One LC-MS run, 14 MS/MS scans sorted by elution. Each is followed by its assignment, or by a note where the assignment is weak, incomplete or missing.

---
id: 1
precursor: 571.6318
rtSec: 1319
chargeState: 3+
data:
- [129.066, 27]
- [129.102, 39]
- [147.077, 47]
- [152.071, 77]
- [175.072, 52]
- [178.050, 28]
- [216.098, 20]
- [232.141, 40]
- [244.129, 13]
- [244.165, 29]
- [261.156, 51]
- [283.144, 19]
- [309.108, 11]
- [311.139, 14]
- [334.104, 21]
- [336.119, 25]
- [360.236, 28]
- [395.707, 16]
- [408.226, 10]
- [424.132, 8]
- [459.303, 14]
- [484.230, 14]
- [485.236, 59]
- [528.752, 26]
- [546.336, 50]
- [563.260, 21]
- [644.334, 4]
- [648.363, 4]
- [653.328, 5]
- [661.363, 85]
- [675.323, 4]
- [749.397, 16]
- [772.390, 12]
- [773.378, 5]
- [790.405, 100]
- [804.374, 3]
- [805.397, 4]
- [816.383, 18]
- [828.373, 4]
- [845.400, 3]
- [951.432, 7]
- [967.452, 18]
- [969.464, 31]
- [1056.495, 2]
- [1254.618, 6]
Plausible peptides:
1. SQSDLNKENEKPVPK [possible]
Peak assignments:
* 244.165 = y2
* 648.363 = y11++
* 749.397 = y13++
* 216.098 = b2
* 773.378 = b7
* 129.102 = y1-H2O

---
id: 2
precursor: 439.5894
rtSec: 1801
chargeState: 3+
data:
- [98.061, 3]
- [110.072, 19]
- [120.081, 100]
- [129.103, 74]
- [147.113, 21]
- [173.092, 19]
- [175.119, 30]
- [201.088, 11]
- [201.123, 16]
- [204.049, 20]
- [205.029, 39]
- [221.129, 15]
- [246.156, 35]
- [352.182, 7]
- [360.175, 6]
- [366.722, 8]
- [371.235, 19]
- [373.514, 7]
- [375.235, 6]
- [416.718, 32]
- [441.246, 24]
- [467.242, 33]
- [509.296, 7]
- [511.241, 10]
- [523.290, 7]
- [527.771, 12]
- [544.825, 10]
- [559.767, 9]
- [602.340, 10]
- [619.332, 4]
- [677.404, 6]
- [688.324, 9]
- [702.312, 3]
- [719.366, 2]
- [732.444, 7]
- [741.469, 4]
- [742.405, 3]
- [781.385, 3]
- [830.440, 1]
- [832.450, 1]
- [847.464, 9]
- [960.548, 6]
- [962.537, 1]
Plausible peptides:
1. LDKLDGLRTGTK [probable]
Mods: none
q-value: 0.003
Peak assignments:
* 147.113 = y1
* 732.444 = y7
* 366.722 = y7++
* 847.464 = y8
* 960.548 = y9
* 544.825 = y10++
* 602.340 = y11++
* 129.103 = y1-H2O
* 830.440 = y8-NH3
* 201.123 = a2

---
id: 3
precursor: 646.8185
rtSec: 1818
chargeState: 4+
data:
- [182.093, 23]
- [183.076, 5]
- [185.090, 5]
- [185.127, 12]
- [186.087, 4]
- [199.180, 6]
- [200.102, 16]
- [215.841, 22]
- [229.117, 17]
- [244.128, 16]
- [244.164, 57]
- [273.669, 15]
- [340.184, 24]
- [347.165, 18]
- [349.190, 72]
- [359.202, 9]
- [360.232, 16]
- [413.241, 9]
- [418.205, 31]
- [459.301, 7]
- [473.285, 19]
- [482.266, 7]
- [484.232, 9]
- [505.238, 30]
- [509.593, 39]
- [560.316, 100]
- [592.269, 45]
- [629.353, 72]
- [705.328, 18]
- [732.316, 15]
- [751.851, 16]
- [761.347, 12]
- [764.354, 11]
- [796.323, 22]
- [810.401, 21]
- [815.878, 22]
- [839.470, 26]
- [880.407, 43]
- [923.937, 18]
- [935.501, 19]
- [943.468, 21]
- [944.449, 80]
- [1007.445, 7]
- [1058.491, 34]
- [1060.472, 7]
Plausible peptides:
1. LRIAMENDDGRTEEEKHSAVQR [probable]
Mods: none
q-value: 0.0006
Peak assignments:
* 473.285 = y4
* 560.316 = y5
* 349.190 = y6++
* 413.241 = y7++
* 509.593 = y13+++
* 943.468 = b8
* 1058.491 = b9
* 815.878 = b14++
* 880.407 = b15++
* 944.449 = b16++
* 340.184 = y6-H2O++
* 185.127 = int. IA

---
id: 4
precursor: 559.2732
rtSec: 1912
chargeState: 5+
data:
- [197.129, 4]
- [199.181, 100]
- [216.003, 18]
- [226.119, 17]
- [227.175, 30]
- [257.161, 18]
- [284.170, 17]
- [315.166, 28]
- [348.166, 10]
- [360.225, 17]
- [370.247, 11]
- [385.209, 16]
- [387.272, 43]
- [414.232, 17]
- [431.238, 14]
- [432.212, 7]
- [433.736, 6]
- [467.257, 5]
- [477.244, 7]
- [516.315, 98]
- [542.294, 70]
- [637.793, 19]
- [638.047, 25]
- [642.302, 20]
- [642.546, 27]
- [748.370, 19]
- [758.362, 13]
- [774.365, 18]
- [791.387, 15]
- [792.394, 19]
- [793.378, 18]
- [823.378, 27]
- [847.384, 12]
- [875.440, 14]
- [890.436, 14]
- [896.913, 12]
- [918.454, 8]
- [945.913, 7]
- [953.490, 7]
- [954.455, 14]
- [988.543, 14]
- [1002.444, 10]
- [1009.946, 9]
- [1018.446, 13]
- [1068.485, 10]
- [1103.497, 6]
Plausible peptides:
1. LLTSDKVENFSEEHEKNSHHFHK [probable]
Mods: none
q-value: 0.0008
Peak assignments:
* 284.170 = y2
* 431.238 = y3
* 792.394 = y6
* 823.378 = y13++
* 896.913 = y14++
* 1018.446 = y16++
* 793.378 = y19+++
* 227.175 = b2
* 774.365 = y6-H2O
* 642.302 = y10-NH3++
* 1009.946 = y16-NH3++
* 199.181 = a2

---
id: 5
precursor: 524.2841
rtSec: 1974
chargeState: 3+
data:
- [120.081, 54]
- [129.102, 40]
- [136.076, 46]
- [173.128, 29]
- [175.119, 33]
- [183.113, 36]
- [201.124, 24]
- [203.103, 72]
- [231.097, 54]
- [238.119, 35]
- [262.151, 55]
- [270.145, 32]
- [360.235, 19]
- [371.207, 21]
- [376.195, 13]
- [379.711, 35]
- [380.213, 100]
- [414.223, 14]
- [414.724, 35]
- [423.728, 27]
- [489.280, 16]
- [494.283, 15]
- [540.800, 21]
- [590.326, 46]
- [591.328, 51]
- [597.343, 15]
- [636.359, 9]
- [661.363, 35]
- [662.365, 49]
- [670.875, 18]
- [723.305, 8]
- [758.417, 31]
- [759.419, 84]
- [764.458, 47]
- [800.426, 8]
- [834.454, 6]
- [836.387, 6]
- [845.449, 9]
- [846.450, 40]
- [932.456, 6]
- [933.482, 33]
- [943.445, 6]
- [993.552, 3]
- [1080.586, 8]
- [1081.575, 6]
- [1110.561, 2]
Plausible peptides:
1. TEFLSTQPHNLRK [likely]
Peak assignments:
* 764.458 = y6
* 993.552 = y8
* 1080.586 = y9
* 540.800 = y9++
* 597.343 = y10++
* 670.875 = y11++
* 231.097 = b2
* 129.102 = y1-H2O
* 662.365 = y11-NH3++
* 203.103 = a2
* 120.081 = imm. F
Likely co-fragmented peptide: LSSPATLNSR, 2+, precursor 523.29. Ions: y1 175.119, b2 201.124, y2 262.151, y3 376.195, y4 489.280, y5 590.326, y6 661.363, y7 758.417, y8 845.449

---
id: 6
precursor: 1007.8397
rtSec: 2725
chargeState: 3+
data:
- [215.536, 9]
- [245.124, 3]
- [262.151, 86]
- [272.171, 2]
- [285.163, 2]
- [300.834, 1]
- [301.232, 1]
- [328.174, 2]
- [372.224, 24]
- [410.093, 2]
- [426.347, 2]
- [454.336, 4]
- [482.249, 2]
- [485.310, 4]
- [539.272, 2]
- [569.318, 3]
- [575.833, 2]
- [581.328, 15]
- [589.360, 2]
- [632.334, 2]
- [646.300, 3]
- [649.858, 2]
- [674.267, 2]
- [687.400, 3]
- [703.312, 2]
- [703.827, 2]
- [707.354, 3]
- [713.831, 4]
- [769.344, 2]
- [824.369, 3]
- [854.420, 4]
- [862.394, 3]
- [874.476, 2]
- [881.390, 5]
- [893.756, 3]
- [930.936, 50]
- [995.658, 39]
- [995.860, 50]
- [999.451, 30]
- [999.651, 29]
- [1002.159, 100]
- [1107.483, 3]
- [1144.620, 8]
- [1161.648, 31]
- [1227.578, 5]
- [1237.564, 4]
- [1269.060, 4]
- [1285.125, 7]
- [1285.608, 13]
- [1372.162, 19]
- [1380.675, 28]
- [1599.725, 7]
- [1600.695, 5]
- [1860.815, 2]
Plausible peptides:
1. RQRQPPLLGDHPAEYGEGRGFPSVDSR [probable]
Mods: none
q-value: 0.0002
Peak assignments:
* 262.151 = y2
* 539.272 = y10++
* 713.831 = y13++
* 862.394 = y16++
* 1860.815 = y17
* 930.936 = y17++
* 285.163 = b2
* 569.318 = b4
* 1161.648 = b10
* 581.328 = b10++
* 649.858 = b11++
* 1380.675 = b25++
* 245.124 = y2-NH3
* 769.344 = y14-H2O++
* 1144.620 = b10-NH3
* 1372.162 = b25-NH3++
* 1002.159 = precursor-NH3+++

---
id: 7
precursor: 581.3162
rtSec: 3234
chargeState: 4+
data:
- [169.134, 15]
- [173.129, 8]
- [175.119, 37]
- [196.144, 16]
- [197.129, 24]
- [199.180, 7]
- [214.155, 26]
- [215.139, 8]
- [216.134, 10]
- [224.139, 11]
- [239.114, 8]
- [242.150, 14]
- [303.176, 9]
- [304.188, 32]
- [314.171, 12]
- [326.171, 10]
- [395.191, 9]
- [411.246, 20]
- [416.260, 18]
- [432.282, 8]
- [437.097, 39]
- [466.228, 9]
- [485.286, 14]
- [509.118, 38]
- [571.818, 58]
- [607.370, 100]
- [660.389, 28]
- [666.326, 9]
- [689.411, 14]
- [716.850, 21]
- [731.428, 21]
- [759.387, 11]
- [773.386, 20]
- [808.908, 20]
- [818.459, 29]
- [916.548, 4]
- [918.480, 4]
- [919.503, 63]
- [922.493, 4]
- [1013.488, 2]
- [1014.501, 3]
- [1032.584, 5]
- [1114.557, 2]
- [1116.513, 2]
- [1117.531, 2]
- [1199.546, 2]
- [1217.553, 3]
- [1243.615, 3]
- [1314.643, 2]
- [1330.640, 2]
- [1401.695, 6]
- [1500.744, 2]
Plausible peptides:
1. SKSAEDLLERSDTLAVPVHVR [probable]
Mods: none
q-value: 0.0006
Peak assignments:
* 175.119 = y1
* 411.246 = y3
* 607.370 = y5
* 304.188 = y5++
* 216.134 = b2
* 666.326 = b12++
* 716.850 = b13++
* 773.386 = b14++
* 808.908 = b15++
* 689.411 = y6-NH3
Likely co-fragmented peptide: QLTSAMLLQR, 2+, precursor 580.83. Ions: b2 242.150, y2 303.176, y3 416.260, y5 660.389, y6 731.428, y7 818.459, y8 919.503, y9 1032.584

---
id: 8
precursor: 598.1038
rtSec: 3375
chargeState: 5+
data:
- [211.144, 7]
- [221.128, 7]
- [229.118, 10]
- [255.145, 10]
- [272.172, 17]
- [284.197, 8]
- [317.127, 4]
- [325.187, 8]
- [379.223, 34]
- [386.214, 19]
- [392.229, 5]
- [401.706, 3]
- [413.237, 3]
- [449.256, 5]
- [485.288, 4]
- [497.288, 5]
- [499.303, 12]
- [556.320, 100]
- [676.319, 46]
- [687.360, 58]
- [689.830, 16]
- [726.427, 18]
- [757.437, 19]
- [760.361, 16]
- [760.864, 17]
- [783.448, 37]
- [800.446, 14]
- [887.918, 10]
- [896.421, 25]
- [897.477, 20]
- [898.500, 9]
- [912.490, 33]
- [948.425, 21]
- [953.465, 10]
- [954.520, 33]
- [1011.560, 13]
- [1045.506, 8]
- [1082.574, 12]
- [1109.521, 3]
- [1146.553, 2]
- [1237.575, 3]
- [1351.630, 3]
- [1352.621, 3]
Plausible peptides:
1. GMQGPPHPHGIQGGPASQGIQGPLMGLNPR [confident]
Mods: none
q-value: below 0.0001
Peak assignments:
* 272.172 = y2
* 386.214 = y3
* 499.303 = y4
* 556.320 = y5
* 687.360 = y6
* 800.446 = y7
* 449.256 = y8++
* 954.520 = y9
* 1082.574 = y10
* 317.127 = b3
* 1109.521 = b11
* 1237.575 = b12
* 1351.630 = b14
* 676.319 = b14++
* 760.361 = b16++
* 896.421 = b19++
* 1045.506 = b22++
* 255.145 = y2-NH3
* 887.918 = b19-NH3++
* 211.144 = int. PL
* 325.187 = int. LNP
* 760.864 = b16++ M+1

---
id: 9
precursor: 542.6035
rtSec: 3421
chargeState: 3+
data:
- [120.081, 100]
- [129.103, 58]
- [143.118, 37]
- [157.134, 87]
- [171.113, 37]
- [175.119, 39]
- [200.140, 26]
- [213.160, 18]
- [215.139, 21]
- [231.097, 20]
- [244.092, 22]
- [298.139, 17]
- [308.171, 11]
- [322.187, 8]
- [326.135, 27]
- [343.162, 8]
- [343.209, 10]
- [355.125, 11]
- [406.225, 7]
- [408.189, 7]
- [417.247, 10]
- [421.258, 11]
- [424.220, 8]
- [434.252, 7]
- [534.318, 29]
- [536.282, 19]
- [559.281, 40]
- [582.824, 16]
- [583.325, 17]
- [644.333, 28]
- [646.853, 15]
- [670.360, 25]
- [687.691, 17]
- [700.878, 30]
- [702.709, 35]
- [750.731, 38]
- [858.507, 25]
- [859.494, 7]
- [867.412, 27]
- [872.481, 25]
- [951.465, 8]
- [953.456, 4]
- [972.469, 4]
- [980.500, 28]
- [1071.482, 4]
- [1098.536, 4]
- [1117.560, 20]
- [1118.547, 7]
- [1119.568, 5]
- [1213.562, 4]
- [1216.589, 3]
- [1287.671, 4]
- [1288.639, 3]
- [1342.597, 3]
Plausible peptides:
1. LGLEDFDFKHYNK [probable]
Mods: none
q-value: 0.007
Peak assignments:
* 424.220 = y3
* 951.465 = y7
* 1098.536 = y8
* 1213.562 = y9
* 1342.597 = y10
* 171.113 = b2
* 129.103 = y1-H2O
* 143.118 = a2
* 120.081 = imm. F
Likely co-fragmented peptide: ALNQDQVIAVHIDNGFMRK, 4+, precursor 543.04. Ions: y3 434.252, y7 867.412, y8 980.500, y9 1117.560

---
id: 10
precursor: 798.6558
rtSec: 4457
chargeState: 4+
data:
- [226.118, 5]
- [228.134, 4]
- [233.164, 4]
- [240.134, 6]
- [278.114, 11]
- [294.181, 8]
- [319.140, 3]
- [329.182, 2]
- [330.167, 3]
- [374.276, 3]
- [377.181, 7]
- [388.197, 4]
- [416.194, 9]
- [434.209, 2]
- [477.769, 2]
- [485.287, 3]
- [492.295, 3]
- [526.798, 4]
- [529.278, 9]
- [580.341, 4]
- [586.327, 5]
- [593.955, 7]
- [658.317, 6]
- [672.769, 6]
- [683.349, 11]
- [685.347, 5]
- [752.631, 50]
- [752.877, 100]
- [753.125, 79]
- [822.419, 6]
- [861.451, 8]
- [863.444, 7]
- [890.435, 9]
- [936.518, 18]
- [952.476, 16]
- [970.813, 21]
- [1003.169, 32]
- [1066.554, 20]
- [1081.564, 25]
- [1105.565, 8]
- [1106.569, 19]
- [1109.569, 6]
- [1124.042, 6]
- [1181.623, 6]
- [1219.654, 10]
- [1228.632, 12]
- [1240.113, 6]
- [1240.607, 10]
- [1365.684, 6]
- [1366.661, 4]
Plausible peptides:
1. ALPGGGFIEEEKDELLQHFSATNQASKFK [probable]
Mods: none
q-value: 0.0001
Peak assignments:
* 294.181 = y2
* 580.341 = y5
* 1081.564 = y10
* 1365.684 = y12
* 683.349 = y12++
* 1240.113 = y21++
* 970.813 = y26+++
* 1003.169 = y27+++
* 1228.632 = b12
* 319.140 = int. GGGF
* 416.194 = int. PGGGF
* 492.295 = int. LLQH
* 529.278 = int. PGGGFI
* 1240.607 = y21++ M+1

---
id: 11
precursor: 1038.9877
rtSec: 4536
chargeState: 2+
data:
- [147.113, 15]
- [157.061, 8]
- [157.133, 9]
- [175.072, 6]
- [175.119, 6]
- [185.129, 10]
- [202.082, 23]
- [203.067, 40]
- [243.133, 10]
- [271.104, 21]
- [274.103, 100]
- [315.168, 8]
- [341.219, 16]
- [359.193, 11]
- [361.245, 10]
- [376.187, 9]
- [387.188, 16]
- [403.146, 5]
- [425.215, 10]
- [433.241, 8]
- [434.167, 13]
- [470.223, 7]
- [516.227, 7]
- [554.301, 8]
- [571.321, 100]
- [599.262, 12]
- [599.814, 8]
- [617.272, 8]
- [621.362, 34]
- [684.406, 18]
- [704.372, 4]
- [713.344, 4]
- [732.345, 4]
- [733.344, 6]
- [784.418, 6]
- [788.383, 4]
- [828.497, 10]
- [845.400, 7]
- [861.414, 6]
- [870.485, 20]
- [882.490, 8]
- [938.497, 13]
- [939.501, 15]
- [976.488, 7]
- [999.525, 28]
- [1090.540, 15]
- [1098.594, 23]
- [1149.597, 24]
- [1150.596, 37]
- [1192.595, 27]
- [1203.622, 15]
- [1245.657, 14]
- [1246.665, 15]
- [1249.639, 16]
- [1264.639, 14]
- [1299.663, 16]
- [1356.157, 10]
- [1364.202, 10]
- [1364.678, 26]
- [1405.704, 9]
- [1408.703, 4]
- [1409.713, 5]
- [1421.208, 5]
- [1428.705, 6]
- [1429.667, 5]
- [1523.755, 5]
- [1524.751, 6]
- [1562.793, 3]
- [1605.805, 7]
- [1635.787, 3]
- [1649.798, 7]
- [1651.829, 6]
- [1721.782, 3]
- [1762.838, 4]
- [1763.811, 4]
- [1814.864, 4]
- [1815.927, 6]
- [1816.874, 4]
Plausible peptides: unidentified
Seems to contain ions of: SDALETLGFLNHYQMKNPNGPYPYTLK, 3+, precursor 1037.85. Ions: y1 147.113, b2 203.067, b3 274.103, y3 361.245, b4 387.188, b5 516.227, y5 621.362, y8 938.497, y10 1149.597

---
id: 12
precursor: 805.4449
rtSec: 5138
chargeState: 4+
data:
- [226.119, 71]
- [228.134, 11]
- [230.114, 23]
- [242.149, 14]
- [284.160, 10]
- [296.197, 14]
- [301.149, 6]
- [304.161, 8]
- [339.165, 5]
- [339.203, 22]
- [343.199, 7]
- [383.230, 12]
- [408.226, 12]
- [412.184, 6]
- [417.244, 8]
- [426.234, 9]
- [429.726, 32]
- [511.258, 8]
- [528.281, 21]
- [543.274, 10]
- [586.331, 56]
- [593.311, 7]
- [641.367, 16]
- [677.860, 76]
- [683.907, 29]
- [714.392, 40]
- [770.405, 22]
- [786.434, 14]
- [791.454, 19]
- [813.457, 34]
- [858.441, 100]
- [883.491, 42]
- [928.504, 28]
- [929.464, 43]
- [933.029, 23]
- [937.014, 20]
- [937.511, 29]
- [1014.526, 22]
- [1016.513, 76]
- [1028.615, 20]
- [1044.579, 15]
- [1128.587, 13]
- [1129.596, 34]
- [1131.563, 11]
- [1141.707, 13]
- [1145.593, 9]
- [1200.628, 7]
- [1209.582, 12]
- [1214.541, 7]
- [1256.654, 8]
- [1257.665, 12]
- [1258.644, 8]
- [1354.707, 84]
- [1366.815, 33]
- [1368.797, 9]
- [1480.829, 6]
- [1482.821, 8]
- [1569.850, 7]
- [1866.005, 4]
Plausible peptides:
1. NADKVLELMNKLLSPVVPQISAPQSNKER [confident]
Mods: none
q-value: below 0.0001
Peak assignments:
* 304.161 = y2
* 858.441 = y7
* 429.726 = y7++
* 929.464 = y8
* 1016.513 = y9
* 1129.596 = y10
* 1257.665 = y11
* 1354.707 = y12
* 677.860 = y12++
* 528.281 = b5
* 641.367 = b6
* 770.405 = b7
* 883.491 = b8
* 1014.526 = b9
* 1128.587 = b10
* 1256.654 = b11
* 1482.821 = b13
* 1569.850 = b14
* 933.029 = b17++
* 412.184 = b4-NH3
* 511.258 = b5-NH3
* 226.119 = int. PQ
* 242.149 = int. QI
* 284.160 = int. SPV
* 296.197 = int. PVV
* 339.203 = int. PQI
* 343.199 = int. DKV
* 383.230 = int. SPVV
* 426.234 = int. PQIS
Likely co-fragmented peptide: TQAEIEQEMATLQYTNPQLLEQLKIER, 4+, precursor 805.17. Ions: b2 230.114, b3 301.149, y3 417.244, b5 543.274, y8 1028.615, y11 1366.815

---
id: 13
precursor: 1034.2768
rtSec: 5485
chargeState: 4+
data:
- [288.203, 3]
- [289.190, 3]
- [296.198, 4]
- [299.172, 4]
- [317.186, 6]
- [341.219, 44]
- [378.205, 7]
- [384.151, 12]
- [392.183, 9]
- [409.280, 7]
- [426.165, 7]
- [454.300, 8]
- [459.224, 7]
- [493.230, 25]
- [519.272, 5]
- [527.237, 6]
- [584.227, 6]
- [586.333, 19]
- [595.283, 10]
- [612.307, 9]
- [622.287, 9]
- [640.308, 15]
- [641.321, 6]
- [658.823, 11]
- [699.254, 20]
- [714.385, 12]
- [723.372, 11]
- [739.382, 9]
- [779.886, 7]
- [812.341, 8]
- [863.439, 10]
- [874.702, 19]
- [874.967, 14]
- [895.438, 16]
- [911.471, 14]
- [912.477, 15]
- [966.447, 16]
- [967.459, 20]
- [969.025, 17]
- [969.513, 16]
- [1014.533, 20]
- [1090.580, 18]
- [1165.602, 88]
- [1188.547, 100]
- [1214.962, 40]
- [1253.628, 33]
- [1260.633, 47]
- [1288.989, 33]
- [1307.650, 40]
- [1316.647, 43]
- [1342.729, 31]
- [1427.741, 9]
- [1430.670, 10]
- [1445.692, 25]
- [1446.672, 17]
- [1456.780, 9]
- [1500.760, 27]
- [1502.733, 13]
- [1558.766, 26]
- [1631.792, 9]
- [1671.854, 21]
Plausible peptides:
1. TLYDFPGNDAEDLPFKKGELLVIIEKPEEQWWSAR [probable]
Mods: none
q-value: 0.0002
Peak assignments:
* 519.272 = y4
* 1188.547 = y9
* 1316.647 = y10
* 658.823 = y10++
* 1445.692 = y11
* 1558.766 = y12
* 779.886 = y12++
* 1671.854 = y13
* 1165.602 = y30+++
* 378.205 = b3
* 493.230 = b4
* 640.308 = b5
* 622.287 = b5-H2O
* 967.459 = b17-H2O++
* 612.307 = a5
* 384.151 = int. PGND
* 392.183 = int. LYD
* 426.165 = int. YDF

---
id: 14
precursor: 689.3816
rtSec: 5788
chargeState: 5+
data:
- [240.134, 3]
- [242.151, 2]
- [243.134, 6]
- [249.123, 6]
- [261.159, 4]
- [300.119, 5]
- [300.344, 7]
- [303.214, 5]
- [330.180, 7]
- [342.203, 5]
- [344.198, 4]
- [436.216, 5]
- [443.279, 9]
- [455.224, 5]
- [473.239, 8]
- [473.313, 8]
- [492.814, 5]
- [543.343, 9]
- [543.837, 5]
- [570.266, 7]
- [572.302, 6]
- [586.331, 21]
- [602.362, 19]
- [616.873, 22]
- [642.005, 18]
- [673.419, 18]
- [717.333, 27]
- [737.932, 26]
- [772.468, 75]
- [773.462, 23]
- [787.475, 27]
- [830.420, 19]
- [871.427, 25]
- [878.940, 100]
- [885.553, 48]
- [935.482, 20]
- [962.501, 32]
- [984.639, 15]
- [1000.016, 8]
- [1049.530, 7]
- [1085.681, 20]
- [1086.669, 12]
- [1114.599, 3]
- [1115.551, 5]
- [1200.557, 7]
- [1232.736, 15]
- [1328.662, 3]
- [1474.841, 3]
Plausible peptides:
1. VLSEKDVDPVRTTSNDIVEIFTVLGIEAVRK [probable]
Mods: none
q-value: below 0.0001
Peak assignments:
* 303.214 = y2
* 602.362 = y5
* 772.468 = y7
* 885.553 = y8
* 443.279 = y8++
* 492.814 = y9++
* 543.343 = y10++
* 1232.736 = y11
* 616.873 = y11++
* 673.419 = y12++
* 737.932 = y13++
* 787.475 = y14++
* 878.940 = b16++
* 935.482 = b17++
* 1049.530 = b19++
* 243.134 = int. EI
* 249.123 = int. FT
* 261.159 = int. IF
* 342.203 = int. IVE

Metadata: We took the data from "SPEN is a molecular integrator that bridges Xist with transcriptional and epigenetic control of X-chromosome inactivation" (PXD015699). Biological source: Mus musculus. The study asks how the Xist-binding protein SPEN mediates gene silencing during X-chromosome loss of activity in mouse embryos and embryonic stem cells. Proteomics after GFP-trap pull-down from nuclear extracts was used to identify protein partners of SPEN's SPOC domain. Sample conditions: material: nuclear extract; extract: GFP-trap immunoprecipitate. Proteolysis was carried out with trypsin. The fragmentation method was HCD, and the measurements were made on Q Exactive HF-X.